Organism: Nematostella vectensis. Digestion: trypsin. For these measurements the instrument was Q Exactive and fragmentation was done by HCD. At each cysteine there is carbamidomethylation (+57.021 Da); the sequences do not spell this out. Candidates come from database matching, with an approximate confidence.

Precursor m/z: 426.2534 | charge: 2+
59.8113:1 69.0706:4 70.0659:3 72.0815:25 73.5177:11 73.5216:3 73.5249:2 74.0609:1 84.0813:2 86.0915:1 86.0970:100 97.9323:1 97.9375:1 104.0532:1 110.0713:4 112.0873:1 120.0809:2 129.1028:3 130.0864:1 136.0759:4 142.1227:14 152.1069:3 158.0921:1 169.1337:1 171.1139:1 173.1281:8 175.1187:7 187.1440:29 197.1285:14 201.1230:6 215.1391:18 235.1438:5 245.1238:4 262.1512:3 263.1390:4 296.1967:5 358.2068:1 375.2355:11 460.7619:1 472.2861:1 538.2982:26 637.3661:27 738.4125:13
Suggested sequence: ITVYISR
Estimated confidence: 99%
Calculated mass: 850.4913 Da; Precursor mass error: +1.2 ppm; Cleavages seen: 6 of 6; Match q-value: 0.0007; Organism: Nematostella vectensis; Order not shown by the fragments: none
Peaks accounted for: 72.0815 (immonium V) | 74.0609 (immonium T) | 86.0970 (immonium L/I) | 112.0873 (immonium R-NH3) | 136.0759 (immonium Y) | 158.0921 (y1-NH3) | 173.1281 (internal TV-CO) | 175.1187 (y1) | 187.1440 (a2) | 197.1285 (b2-H2O) | 201.1230 (internal TV) | 215.1391 (b2) | 235.1438 (internal VY-CO) | 245.1238 (y2-NH3) | 262.1512 (y2) | 263.1390 (internal VY) | 296.1967 (b3-H2O) | 358.2068 (y3-NH3) | 375.2355 (y3) | 538.2982 (y4) | 637.3661 (y5) | 738.4125 (y6)